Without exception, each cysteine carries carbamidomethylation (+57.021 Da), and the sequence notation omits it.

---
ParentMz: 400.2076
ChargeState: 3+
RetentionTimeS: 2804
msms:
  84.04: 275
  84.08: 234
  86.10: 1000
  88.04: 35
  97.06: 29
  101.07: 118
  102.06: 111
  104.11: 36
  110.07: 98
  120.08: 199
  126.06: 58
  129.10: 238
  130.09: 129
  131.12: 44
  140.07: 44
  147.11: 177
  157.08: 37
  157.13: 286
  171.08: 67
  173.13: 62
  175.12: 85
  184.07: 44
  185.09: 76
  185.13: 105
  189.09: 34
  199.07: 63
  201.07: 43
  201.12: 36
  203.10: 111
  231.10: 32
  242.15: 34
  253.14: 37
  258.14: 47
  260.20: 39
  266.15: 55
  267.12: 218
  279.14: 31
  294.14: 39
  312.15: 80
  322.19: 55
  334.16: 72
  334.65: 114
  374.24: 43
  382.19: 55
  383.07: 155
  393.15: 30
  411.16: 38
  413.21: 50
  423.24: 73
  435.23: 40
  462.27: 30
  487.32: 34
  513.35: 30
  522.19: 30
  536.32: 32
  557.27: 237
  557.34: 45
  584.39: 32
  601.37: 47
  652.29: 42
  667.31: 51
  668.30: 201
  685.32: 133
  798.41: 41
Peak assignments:
  147.11 y(1)
  413.21 y(3)
  557.27 y(5)
  279.14 y(5) 2+
  685.32 y(6)
  798.41 y(7)
  435.23 y(8) 2+
  129.10 y(1)-H2O
  130.09 y(1)-NH3
  258.14 y(2)-H2O
  667.31 y(6)-H2O
  668.30 y(6)-NH3
  334.16 y(6)-H2O 2+
  334.65 y(6)-NH3 2+
  199.07 b(2)-H2O
  312.15 b(3)-H2O
  102.06 a(1)
  189.09 a(2)
  157.13 int. LA-CO
  173.13 int. SL-CO
  185.13 int. LA
  201.12 int. SL
  242.15 int. LQ
  411.16 int. GSHE
  84.04 Imm-E-H2O
  84.08 Imm-K-NH3
  86.10 Imm-L/I
  101.07 Imm-Q
  110.07 Imm-H
What it could be:
#1 ESLALQGSHEK - 99%
Modifications: none; Chemical formula: C50H83N15O19; Monoisotopic mass: 1197.5990 Da; Mass error: +1.7 ppm; Explained intensity: 67%; Bond coverage: 6 of 10; Neutral mass: 1197.601 Da; Order not shown by the fragments: E1-L3, G7-S8, H9-E10

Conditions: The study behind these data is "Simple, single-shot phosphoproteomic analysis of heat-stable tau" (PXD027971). The study's record names Macaca mulatta and Rattus norvegicus. Sample details: material: dorsolateral prefrontal cortex; time: 19.5 years of age; age group: aged, low tau phosphorylation; extract: heat-stable fraction, total lysate (unenriched). Enzymatic digestion was performed using trypsin. Measured on Q Exactive.